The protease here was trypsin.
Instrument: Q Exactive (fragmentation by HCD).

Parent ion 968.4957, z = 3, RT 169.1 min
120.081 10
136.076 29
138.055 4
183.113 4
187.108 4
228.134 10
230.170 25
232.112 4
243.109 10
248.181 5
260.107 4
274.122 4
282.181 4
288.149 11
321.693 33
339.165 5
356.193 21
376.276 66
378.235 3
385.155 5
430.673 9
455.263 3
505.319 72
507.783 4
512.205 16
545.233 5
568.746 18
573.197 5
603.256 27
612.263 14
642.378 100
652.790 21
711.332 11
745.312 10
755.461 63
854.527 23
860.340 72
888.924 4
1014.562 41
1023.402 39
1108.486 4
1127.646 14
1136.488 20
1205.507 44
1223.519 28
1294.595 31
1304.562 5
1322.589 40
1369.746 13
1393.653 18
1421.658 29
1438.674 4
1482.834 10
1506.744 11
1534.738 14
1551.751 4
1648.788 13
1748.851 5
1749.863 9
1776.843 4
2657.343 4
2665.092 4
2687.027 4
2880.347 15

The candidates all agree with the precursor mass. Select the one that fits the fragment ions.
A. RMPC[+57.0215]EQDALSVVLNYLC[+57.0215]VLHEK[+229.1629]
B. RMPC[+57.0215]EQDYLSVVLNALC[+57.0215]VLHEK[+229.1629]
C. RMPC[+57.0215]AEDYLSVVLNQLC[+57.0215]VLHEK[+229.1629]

C: RMPC[+57.0215]AEDYLSVVLNQLC[+57.0215]VLHEK[+229.1629]. Count of matched b and y ions: 14 for A, 14 for B and 30 for C.

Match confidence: firm
Fragment ions: {"immonium Y": 136.076, "internal SV": 187.108, "internal LN": 228.134, "cleaved tag": 230.170, "internal C[+57.0215]V-28": 232.112, "internal NQ": 243.109, "internal C[+57.0215]V": 260.107, "internal LC[+57.0215]": 274.122, "b2": 288.149, "y3(2+)": 321.693, "internal LNQ": 356.193, "y1": 376.276, "y4(2+)": 378.235, "b7(2+)": 430.673, "internal VLNQ": 455.263, "y2": 505.319, "y6(2+)": 507.783, "b8(2+)": 512.205, "b4": 545.233, "b9(2+)": 568.746, "internal PC[+57.0215]AED": 573.197, "b10-18(2+)": 603.256, "b10(2+)": 612.263, "y3": 642.378, "b11-18(2+)": 652.790, "b12(2+)": 711.332, "b6": 745.312, "y4": 755.461, "y5": 854.527, "b7": 860.340, "b15(2+)": 888.924, "y6": 1014.562, "b8": 1023.402, "a9": 1108.486, "y7": 1127.646, "b9": 1136.488, "b10-18": 1205.507, "b10": 1223.519, "a11": 1294.595, "b11": 1322.589, "y9": 1369.746, "a12": 1393.653, "b12": 1421.658, "y10": 1482.834, "a13": 1506.744, "b13": 1534.738, "b14": 1648.788, "a15": 1748.851, "a15 13C": 1749.863, "b15": 1776.843}